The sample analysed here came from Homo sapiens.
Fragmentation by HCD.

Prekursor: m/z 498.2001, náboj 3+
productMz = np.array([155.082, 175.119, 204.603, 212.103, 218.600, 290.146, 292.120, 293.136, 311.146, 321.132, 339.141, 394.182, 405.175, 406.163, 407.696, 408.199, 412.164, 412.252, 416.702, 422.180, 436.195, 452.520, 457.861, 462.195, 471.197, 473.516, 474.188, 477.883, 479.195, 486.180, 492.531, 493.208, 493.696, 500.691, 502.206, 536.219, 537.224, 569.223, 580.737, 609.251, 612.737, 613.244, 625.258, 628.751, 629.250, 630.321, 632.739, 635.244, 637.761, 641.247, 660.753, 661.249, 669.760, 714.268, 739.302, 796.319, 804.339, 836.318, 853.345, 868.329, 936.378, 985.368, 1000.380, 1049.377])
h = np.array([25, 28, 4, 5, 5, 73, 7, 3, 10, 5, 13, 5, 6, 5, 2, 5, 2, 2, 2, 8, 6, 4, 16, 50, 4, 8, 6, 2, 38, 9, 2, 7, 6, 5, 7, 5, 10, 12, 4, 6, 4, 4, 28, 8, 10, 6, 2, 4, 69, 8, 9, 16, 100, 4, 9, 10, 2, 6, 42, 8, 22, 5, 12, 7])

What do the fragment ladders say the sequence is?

The 3+ precursor at m/z 498.2001 corresponds to a neutral mass of 1491.578 Da.

y series read C-terminus first; origin at water plus a proton (19.018):
y1 175.119: +156.101 = R
y2 290.146: +115.027 = D
y3 405.175: +115.029 = D
y4 462.195: +57.020 = G
y5 625.258: +163.063 = Y
y6 739.302: +114.044 = N
y7 796.319: +57.017 = G
y8 853.345: +57.026 = G
y9 1000.380: +147.035 = M(+15.99)
Taking the last y ion from MH+ leaves 492.21 = a gap that this step does not resolve

b ions in order from the N-terminus, measured from a proton (1.007):
b2 155.082: +154.075 = tentatively G + P, order unknown
b3 212.103: +57.021 = G
b 868.329: +656.226 = a gap that this step does not resolve

The complement of y 1000.380 lies 281.11 from b 212.103: a gap that this step does not resolve

What the steps support is [gap 154.075]G[gap 281.11]M[Oxidation]GGNYGDDR; they leave the rest open.

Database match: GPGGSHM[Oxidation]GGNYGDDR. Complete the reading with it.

GP weighs 154.074, for the gap of 154.075.
GSH weighs 281.112, for the gap of 281.11.
Its calculated mass is 1491.580 Da, and the precursor gives 1491.578.

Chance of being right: 99%
Interpreted peaks:
| m/z | ion |
|---|---|
| 155.082 | b2 |
| 175.119 | y1 |
| 212.103 | b3 |
| 290.146 | y2 |
| 339.141 | internal GGSH |
| 405.175 | y3 |
| 436.195 | internal PGGSH |
| 462.195 | y4 |
| 479.195 | y14 3+ |
| 492.531 | prec-NH3 3+ |
| 500.691 | y9 2+ |
| 537.224 | y10-CH4SO 2+ |
| 569.223 | y10 2+ |
| 580.737 | y11-CH4SO 2+ |
| 609.251 | y12-CH4SO 2+ |
| 612.737 | y11 2+ |
| 613.244 | y11 2+ isotope |
| 625.258 | y5 |
| 632.739 | y12-NH3 2+ |
| 637.761 | y13-CH4SO 2+ |
| 641.247 | y12 2+ |
| 660.753 | y13-H2O 2+ |
| 661.249 | y13-NH3 2+ |
| 669.760 | y13 2+ |
| 739.302 | y6 |
| 796.319 | y7 |
| 804.339 | b10-CH4SO |
| 836.318 | y8-NH3 |
| 853.345 | y8 |
| 868.329 | b10 |
| 936.378 | y9-CH4SO |
| 1000.380 | y9 |